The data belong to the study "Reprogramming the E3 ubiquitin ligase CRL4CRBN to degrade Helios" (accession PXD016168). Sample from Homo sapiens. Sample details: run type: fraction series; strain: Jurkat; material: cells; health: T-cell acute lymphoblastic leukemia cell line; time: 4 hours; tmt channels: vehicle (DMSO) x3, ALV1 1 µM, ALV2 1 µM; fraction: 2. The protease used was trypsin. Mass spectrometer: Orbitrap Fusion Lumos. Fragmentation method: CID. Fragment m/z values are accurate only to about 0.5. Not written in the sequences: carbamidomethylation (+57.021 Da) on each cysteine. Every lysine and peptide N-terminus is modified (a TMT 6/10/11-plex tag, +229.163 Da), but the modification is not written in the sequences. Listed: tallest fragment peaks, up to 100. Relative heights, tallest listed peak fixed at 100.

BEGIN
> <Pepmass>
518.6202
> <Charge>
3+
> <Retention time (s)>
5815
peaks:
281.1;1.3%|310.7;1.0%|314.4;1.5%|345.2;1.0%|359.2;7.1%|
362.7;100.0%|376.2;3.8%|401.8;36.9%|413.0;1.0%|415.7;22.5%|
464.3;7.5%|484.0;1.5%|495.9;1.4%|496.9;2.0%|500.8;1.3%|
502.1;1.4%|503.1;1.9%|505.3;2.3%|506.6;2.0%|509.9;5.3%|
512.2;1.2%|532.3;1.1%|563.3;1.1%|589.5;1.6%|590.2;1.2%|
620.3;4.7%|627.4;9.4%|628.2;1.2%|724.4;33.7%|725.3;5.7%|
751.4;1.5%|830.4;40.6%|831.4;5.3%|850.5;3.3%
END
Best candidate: WM(+15.99)GPIPPAVNAR
Chance of being right: 0.90
Modifications: oxidation on M2; Molecular formula: C68[13C]4H113N18[15N]O17S; Error: +0.0 ppm; Protein match: Glutathione S-transferase kappa 1 (GSTK1, Q9Y2Q3); Organism: Homo sapiens; Measured neutral mass: 1552.839 Da; Stretches of unproven order: W1-G3, P7-R12
Fragment matches: 359.2 [b4++]; 362.7 [y7++]; 415.7 [b5++]; 464.3 [b6++]; 620.3 [b3]; 627.4 [y6]; 628.2 [y6 13C]; 724.4 [y7]; 725.3 [y7 13C]; 830.4 [b5]; 831.4 [b5 13C]